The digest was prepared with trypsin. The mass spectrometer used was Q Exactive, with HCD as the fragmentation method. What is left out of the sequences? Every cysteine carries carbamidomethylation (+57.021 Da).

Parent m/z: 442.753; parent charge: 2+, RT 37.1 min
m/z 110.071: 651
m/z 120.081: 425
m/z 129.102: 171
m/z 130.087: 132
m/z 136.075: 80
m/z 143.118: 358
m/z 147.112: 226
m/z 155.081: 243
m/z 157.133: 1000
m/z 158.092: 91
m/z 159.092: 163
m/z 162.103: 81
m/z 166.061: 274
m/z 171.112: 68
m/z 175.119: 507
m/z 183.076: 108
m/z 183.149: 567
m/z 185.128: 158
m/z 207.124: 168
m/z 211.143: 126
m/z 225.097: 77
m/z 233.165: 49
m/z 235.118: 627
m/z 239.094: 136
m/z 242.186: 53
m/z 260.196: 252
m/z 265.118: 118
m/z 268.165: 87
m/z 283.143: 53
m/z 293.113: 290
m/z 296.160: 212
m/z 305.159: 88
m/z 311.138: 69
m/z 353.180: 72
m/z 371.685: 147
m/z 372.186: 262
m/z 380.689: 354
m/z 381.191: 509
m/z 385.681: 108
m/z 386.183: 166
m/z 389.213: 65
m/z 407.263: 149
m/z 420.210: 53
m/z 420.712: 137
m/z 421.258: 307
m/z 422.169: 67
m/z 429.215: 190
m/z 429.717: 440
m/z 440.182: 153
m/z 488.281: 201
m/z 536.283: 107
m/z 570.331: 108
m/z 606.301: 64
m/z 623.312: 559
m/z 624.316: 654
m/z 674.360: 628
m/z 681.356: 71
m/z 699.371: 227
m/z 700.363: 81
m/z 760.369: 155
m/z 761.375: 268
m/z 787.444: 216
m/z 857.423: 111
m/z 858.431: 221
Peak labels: y1 +R at 175.119, y3 +VD at 389.213, y4 +V at 488.281, y5 +W at 674.360, y6 +L at 787.444, b2 +PL at 211.143, y1-NH3 at 158.092, y3-NH3 at 372.186, a2 at 183.149, imm. W at 159.092
Top candidate: PLWVVDR, 98%
Chemical formula: C42H65N11O10 | Observed mass: 883.491 Da | Order taken from the database: V5-D6